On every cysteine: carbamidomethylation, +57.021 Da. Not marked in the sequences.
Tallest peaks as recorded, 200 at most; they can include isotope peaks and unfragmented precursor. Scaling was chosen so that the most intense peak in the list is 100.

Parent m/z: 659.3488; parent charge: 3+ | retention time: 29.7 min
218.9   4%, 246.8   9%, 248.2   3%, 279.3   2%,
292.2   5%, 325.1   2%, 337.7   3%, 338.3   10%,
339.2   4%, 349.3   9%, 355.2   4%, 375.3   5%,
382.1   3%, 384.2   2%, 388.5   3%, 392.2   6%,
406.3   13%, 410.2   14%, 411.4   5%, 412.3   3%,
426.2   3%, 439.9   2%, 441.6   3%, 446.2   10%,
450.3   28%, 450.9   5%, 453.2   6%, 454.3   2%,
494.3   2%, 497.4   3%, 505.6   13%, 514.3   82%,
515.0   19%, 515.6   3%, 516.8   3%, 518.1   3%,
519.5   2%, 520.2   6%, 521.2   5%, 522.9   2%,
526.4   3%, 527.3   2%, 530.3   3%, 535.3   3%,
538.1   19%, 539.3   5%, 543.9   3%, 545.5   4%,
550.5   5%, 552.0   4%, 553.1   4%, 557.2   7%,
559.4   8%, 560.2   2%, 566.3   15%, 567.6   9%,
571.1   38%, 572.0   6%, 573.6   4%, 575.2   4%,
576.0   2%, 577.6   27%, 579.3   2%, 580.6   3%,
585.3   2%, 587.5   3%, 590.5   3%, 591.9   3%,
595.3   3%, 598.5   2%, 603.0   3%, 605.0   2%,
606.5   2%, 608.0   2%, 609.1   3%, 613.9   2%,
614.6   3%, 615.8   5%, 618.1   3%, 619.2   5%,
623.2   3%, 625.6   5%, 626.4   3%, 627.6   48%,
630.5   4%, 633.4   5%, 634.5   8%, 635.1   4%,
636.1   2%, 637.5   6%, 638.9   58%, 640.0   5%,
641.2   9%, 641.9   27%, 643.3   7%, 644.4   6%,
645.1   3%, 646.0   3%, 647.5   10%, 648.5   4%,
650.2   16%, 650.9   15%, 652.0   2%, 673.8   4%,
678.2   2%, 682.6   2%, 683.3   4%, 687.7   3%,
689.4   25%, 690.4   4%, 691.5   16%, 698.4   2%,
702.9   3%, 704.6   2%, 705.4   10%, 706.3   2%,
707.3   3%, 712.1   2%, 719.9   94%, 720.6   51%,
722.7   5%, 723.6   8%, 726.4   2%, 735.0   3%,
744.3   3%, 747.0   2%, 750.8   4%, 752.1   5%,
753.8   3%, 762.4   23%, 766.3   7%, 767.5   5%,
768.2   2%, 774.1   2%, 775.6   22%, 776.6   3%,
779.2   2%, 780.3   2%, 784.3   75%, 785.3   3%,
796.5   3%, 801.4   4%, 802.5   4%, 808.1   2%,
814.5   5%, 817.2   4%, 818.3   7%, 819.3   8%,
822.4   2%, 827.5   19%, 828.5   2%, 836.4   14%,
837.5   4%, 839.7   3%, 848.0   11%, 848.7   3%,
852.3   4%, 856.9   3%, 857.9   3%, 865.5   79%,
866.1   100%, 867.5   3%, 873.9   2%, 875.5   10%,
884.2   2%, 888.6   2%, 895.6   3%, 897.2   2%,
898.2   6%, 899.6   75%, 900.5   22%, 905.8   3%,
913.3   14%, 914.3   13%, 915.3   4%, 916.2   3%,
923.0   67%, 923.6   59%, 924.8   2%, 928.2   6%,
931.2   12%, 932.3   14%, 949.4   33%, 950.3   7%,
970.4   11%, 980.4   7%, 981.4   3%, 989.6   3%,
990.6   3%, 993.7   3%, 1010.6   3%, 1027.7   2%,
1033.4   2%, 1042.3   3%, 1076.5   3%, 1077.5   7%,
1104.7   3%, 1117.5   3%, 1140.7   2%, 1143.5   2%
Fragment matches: 446.2 y4, 689.4 y6 +NE, 802.5 y7 +L, 899.6 y8 +P, 450.3 y8^2+, 514.3 y9^2+ +K, 1140.7 y10 +I, 571.1 y10^2+, 627.6 y11^2+ +I, 691.5 y12^2+ +Q, 719.9 y13^2+ +G, 784.3 y14^2+ +Q, 865.5 y15^2+ +Y, 577.6 y15^3+, 923.0 y16^2+ +D, 410.2 b3 +MDY, 538.1 b4 +Q, 595.3 b5 +G, 836.4 b7 +QI, 949.4 b8 +I, 1077.5 b9 +K, 705.4 b6-18, 819.3 b7-17, 690.4 y6 iso1, 837.5 b7 iso1, 900.5 y8 iso1, 950.3 b8 iso1
Best match: MDYQGQIIKPLNEATVR - firm
Modifications: none | Elemental formula: C86H142N24O27S | Mass error: +2.5 ppm | Cleavages seen: 12 of 16 | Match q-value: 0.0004 | Protein: Hydantoinase/oxoprolinase family protein (FXB42_12365, A0A5D0WK52) | Organism: Acetobacterium wieringae | Neutral mass: 1975.025 Da | Stretches of unproven order: N12-E13, A14-R17

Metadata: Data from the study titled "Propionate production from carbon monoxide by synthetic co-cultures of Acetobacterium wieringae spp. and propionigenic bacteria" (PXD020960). The study's record names Acetobacterium wieringae and Anaerotignum neopropionicum DSM 3847. The study asks how a synthetic co-culture of the carboxydotrophic acetogen Acetobacterium wieringae strain JM and the propionigenic Anaerotignum neopropionicum converts carbon monoxide into propionate. Co-cultures grown on CO with acetate were sampled for proteomics at the acetogenic phase (day 4) and at later propionigenic phases (days 11 and 15); gel lanes were cut into slices and measured separately. Conditions of this sample: strain: Acetobacterium wieringae strain JM + Anaerotignum neopropionicum DSM 3847; material: cell pellet; treatment: carbon monoxide with 20 mM acetate; medium: basal medium with 1 mM formate, 0.1 g/L yeast extract, 20 mM acetate, CO/N2/CO2 (50:30:20) headspace; time: day 15; extract: SDS lysate, in-gel trypsin digest; fraction: gel slice 1. Proteins were proteolysed with trypsin. Peptides were fragmented with CID and the spectra were recorded on LTQ Orbitrap. Fragment masses are of low resolution, good to about 0.5 m/z.